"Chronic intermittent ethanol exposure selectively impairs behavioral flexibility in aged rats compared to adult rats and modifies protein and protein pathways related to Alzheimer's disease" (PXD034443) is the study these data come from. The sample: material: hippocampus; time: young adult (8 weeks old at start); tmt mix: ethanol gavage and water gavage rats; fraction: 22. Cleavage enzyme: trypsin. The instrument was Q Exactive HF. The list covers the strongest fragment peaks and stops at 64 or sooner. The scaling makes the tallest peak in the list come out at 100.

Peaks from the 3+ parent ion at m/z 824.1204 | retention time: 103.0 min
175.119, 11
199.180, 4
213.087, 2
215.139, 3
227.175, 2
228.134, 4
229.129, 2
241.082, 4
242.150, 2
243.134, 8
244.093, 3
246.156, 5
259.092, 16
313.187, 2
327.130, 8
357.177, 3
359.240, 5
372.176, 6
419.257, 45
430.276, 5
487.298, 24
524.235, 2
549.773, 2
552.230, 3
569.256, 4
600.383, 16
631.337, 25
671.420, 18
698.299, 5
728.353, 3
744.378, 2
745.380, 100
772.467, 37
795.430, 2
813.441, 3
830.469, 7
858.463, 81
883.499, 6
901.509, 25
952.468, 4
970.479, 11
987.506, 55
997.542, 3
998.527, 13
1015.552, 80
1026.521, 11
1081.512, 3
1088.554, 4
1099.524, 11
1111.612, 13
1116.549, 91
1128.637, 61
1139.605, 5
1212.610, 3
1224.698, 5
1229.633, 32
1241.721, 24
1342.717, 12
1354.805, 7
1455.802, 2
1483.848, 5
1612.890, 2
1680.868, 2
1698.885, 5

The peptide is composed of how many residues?
20 residues long.

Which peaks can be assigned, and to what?
y1: 175.119
y2: 246.156
y3: 359.240
y4: 430.276
y5: 487.298
y6: 600.383
y7: 671.420
y8: 772.467
y9: 901.509
y10: 1015.552
y11: 1128.637
y12: 1241.721
y13: 1354.805
y14: 1483.848
y15: 1612.890
b1: 419.257
b3: 631.337
b4: 745.380
b5: 858.463
b6: 987.506
b7: 1116.549
b8: 1229.633
b9: 1342.717
b10: 1455.802
b12: 1698.885
y2-NH3: 229.129
y9-H2O: 883.499
y10-H2O: 997.542
y10-NH3: 998.527
y11-NH3: 1111.612
y12-NH3: 1224.698
b4-NH3: 728.353
b6-NH3: 970.479
b7-NH3: 1099.524
b8-NH3: 1212.610
b12-H2O: 1680.868
a5: 830.469
a7: 1088.554
int. LL-CO: 199.180
int. PD: 213.087
int. LE-CO: 215.139
int. LL: 227.175
int. NL: 228.134
int. EE-H2O: 241.082
int. ALG: 242.150
int. LE: 243.134
int. NE: 244.093
int. EE: 259.092
int. ALGA: 313.187
int. PDN: 327.130
int. NLE: 357.177
int. LEE: 372.176
int. PDNLE: 569.256
int. PDNLEE: 698.299

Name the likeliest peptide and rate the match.
[TMTpro]-NPDNLEELLLNETALGALAR
Conf.: 99%